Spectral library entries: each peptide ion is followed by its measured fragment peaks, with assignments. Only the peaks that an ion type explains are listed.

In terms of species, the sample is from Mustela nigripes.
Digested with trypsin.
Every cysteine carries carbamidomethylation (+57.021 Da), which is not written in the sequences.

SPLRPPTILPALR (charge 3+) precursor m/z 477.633
#1 175.119 -- 26 "y(1)"
#2 228.650 -- 17 "y(4)(2+)"
#3 359.242 -- 6 "y(3)"
#4 439.267 -- 7 "y(4)-NH3"
#5 454.278 -- 8 "b(4)"
#6 456.293 -- 100 "y(4)"
#7 569.373 -- 14 "y(5)"
#8 623.900 -- 25 "y(11)(2+)"
#9 662.403 -- 9 "PLRPPT internal"
#10 672.431 -- 7 "y(12)(2+)"
#11 672.935 -- 10 "y(12)(2+) 13C"
#12 682.458 -- 8 "y(6)"
#13 731.413 -- 11 "b(7)-H2O"
#14 749.429 -- 24 "b(7)"
#15 834.518 -- 24 "a(8)"
#16 862.514 -- 25 "b(8)"
#17 863.530 -- 8 "y(8)-NH3"
Certainty: secure, 99%

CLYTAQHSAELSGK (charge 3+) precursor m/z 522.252
#1 173.131 -- 8 "LS-CO internal"
#2 183.116 -- 6 "LS-H2O internal"
#3 200.103 -- 8 "AQ internal"
#4 201.126 -- 12 "LS internal"
#5 204.136 -- 15 "y(2)"
#6 246.127 -- 100 "a(2)"
#7 265.118 -- 9 "YT internal"
#8 274.124 -- 13 "b(2)"
#9 291.167 -- 16 "y(3)"
#10 404.255 -- 11 "y(4)"
#11 414.715 -- 9 "y(8)(2+)"
#12 470.234 -- 16 "y(9)-NH3(2+)"
#13 505.268 -- 8 "y(10)-H2O(2+)"
#14 564.790 -- 12 "y(11)(2+)"
#15 604.340 -- 7 "y(6)"
#16 646.320 -- 11 "y(12)(2+)"
#17 691.368 -- 24 "y(7)"
#18 810.417 -- 7 "y(8)-H2O"
#19 828.433 -- 24 "y(8)"
#20 1027.512 -- 8 "y(10)"
Certainty: secure, 99%

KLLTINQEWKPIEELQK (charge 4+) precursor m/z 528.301
#1 183.150 -- 13 "PI-CO internal"
#2 187.144 -- 15 "LT-CO internal"
#3 197.128 -- 6 "LT-H2O internal"
#4 211.145 -- 5 "PI internal"
#5 215.140 -- 10 "LT internal"
#6 228.136 -- 5 "IN internal"
#7 242.151 -- 7 "LQ internal"
#8 242.185 -- 7 "b(2)"
#9 243.107 -- 8 "NQ internal"
#10 257.160 -- 10 "y(2)-H2O"
#11 258.144 -- 16 "y(2)-NH3"
#12 275.172 -- 10 "y(2)"
#13 315.181 -- 12 "WK internal"
#14 337.261 -- 9 "b(3)-H2O"
#15 340.189 -- 9 "PIE internal"
#16 355.270 -- 20 "b(3)"
#17 388.255 -- 14 "y(3)"
#18 428.324 -- 6 "a(4)"
#19 428.743 -- 10 "y(7)(2+)"
#20 438.307 -- 35 "b(4)-H2O"
#21 456.318 -- 45 "b(4)"
#22 469.226 -- 11 "PIEE internal"
#23 492.788 -- 12 "y(8)(2+)"
#24 499.287 -- 5 "y(4)-H2O"
#25 517.297 -- 20 "y(4)"
#26 551.391 -- 13 "b(5)-H2O"
#27 569.402 -- 27 "b(5)"
#28 582.314 -- 10 "PIEEL internal"
#29 628.336 -- 6 "y(5)-H2O"
#30 641.347 -- 13 "y(10)-H2O(2+)"
#31 641.840 -- 7 "y(10)-NH3(2+)"
#32 646.339 -- 24 "y(5)"
#33 683.449 -- 7 "b(6)"
#34 705.872 -- 7 "y(11)-NH3(2+)"
#35 706.369 -- 8 "y(11)-NH3(2+) 13C"
#36 759.426 -- 9 "y(6)"
#37 794.476 -- 5 "b(7)-NH3"
#38 838.465 -- 12 "y(7)-H2O"
#39 856.477 -- 100 "y(7)"
#40 984.570 -- 7 "y(8)"
Certainty: secure, 99%

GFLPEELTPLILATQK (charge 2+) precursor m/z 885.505
#1 171.113 -- 7 "TP-CO internal"
#2 177.102 -- 24 "a(2)"
#3 183.150 -- 7 "LP-CO internal"
#4 199.108 -- 28 "TP internal"
#5 205.097 -- 35 "b(2)"
#6 211.144 -- 11 "LP internal"
#7 227.103 -- 43 "PE internal"
#8 230.113 -- 7 "TQ internal"
#9 318.183 -- 9 "b(3)"
#10 324.229 -- 8 "PLI internal"
#11 356.145 -- 57 "PEE internal"
#12 376.218 -- 16 "y(3)"
#13 399.260 -- 6 "ILAT internal"
#14 441.234 -- 8 "ELTP internal"
#15 447.256 -- 35 "y(4)"
#16 469.228 -- 34 "LPEE internal"
#17 560.341 -- 24 "y(5)"
#18 570.275 -- 17 "PEELT internal"
#19 609.395 -- 7 "PLILAT internal"
#20 717.913 -- 11 "y(13)-H2O(2+)"
#21 726.919 -- 21 "y(13)(2+)"
#22 883.561 -- 100 "y(8)"
#23 984.609 -- 47 "y(9)"
#24 1208.716 -- 7 "y(11)-H2O"
#25 1226.741 -- 27 "y(11)"
#26 1355.779 -- 15 "y(12)"
#27 1452.835 -- 43 "y(13)"
Certainty: secure, 99%

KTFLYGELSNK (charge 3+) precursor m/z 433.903
#1 187.071 -- 30 "GE internal"
#2 201.124 -- 9 "LS internal"
#3 202.083 -- 8 "SN internal"
#4 221.092 -- 8 "YG internal"
#5 221.128 -- 7 "TF-CO internal"
#6 230.151 -- 15 "b(2)"
#7 244.130 -- 14 "y(2)-NH3"
#8 249.124 -- 24 "TF internal"
#9 261.156 -- 54 "y(2)"
#10 300.155 -- 9 "GEL internal"
#11 331.163 -- 16 "y(3)-NH3"
#12 348.187 -- 100 "y(3)"
#13 350.135 -- 8 "YGE internal"
#14 359.205 -- 9 "b(3)-H2O"
#15 362.206 -- 14 "TFL internal"
#16 377.219 -- 21 "b(3)"
#17 387.190 -- 7 "GELS internal"
#18 443.260 -- 9 "y(4)-H2O"
#19 461.271 -- 76 "y(4)"
#20 462.308 -- 25 "a(4)"
#21 472.293 -- 20 "b(4)-H2O"
#22 490.302 -- 78 "b(4)"
#23 572.303 -- 10 "y(5)-H2O"
#24 590.320 -- 23 "y(5)"
#25 629.326 -- 12 "y(6)-H2O"
#26 647.335 -- 98 "y(6)"
#27 653.369 -- 8 "b(5)"
#28 810.402 -- 9 "y(7)"
#29 839.429 -- 10 "b(7)"
Certainty: secure, 99%